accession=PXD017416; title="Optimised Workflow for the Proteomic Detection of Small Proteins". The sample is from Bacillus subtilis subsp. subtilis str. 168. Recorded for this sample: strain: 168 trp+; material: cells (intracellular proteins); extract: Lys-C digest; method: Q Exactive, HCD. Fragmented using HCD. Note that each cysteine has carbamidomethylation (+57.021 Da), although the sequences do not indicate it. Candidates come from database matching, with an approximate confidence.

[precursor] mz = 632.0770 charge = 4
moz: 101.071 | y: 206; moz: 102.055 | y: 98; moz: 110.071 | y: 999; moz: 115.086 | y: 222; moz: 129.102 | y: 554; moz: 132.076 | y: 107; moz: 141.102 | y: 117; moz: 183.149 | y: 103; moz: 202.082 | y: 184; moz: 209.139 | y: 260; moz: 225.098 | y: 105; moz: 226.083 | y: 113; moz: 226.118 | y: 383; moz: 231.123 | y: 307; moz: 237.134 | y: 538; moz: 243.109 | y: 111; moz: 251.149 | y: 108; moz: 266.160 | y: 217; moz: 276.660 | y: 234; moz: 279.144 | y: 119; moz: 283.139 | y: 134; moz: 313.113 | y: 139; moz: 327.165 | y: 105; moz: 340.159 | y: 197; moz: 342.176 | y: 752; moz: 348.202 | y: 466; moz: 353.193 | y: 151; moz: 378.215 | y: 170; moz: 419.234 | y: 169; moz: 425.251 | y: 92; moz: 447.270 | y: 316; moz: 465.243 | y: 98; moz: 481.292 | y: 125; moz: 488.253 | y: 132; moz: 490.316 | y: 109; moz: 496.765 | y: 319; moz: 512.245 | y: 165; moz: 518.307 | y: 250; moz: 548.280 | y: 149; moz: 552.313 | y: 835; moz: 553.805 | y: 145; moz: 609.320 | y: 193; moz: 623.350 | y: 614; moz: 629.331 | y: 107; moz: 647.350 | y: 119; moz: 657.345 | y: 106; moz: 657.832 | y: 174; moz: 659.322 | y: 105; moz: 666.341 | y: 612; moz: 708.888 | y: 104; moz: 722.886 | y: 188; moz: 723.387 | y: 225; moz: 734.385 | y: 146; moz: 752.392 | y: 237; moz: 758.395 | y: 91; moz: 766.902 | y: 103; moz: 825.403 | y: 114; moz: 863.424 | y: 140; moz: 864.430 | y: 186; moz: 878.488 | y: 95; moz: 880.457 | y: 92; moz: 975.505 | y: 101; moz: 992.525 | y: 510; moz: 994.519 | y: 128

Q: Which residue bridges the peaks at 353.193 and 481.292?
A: The gap is 128.099, which matches lysine (K), residue mass 128.095.

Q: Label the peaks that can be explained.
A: {"y3": 342.176, "y5": 552.313, "y5++": 276.660, "y6": 623.350, "y7": 752.392, "y8": 880.457, "b2": 266.160, "b3": 353.193, "b4": 481.292, "b8": 878.488, "b9": 992.525, "b9++": 496.765, "b11++": 609.320, "b13++": 666.341, "b14++": 722.886, "y7-H2O": 734.385, "y8-NH3": 863.424, "b9-NH3": 975.505, "b9-NH3++": 488.253, "b13-H2O++": 657.345, "b13-NH3++": 657.832, "SN internal": 202.082, "HV-CO internal": 209.139, "HS internal": 225.098, "PQ internal": 226.118, "HV internal": 237.134, "NQ internal": 243.109, "IH internal": 251.149, "ANP internal": 283.139, "PTQ internal": 327.165, "NPQ internal": 340.159, "PIH internal": 348.202, "PIHV internal": 447.270, "PTQAN internal": 512.245, "immonium Q": 101.071, "immonium E": 102.055, "immonium H": 110.071, "b14++ isotope": 723.387}

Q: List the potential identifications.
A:
1. KHSKPTQANPQGGISNQEAPIHVS - 0.99

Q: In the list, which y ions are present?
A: y3, y5, y6, y7 and y8.

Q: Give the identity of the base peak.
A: mz=110.071; ion=immonium H; description=the immonium ion of histidine

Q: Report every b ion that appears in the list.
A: b2, b3, b4, b8, b9, b11, b13 and b14.

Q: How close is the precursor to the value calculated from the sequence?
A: Calculation gives m/z 632.0768, hence an error of +0.3 ppm.